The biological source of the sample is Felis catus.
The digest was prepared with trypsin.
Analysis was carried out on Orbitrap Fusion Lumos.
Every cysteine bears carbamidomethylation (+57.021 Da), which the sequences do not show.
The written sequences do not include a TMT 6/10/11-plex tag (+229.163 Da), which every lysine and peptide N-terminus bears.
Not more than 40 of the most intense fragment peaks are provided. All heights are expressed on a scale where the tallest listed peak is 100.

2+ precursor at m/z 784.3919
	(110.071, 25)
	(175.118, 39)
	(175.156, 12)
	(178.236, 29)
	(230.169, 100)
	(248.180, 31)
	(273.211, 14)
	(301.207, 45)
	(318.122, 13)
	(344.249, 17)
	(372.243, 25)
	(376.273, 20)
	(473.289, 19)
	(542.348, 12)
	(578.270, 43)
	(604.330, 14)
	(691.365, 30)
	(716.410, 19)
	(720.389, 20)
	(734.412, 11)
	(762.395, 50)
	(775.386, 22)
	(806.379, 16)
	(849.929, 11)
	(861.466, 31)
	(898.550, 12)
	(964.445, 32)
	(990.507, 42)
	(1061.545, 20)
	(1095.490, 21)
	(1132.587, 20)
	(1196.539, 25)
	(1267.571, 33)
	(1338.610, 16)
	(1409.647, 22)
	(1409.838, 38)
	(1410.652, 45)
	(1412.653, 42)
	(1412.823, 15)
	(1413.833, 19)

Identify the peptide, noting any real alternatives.
AATMSAVEAATCR (confidence 99%)

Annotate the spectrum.
ion	m/z
y1	175.118
y5	578.270
y7	806.379
y9	964.445
y10	1095.490
y11	1196.539
y12	1267.571
b1	301.207
b2	372.243
b3	473.289
b4	604.330
b5	691.365
b6	762.395
b7	861.466
b8	990.507
b9	1061.545
b10	1132.587
y2-NH3	318.122
a1	273.211
a2	344.249
precursor-H2O^2	775.386
intact tag	230.169